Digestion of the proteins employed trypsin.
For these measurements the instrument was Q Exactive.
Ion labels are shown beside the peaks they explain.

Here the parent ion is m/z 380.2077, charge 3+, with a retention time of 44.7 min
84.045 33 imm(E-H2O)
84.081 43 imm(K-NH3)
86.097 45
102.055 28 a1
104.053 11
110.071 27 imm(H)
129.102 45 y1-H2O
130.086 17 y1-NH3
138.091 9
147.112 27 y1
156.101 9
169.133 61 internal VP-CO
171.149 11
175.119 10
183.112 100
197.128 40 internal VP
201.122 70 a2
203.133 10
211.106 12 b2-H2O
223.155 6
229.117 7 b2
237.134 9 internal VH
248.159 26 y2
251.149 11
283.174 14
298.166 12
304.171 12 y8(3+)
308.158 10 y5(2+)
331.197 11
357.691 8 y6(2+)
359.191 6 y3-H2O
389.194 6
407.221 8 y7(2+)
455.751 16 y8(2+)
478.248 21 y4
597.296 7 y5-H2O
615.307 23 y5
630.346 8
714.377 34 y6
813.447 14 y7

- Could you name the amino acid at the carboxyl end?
  That is lysine (K).

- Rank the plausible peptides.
  EVPVVHTETK
Posterior probability: 99%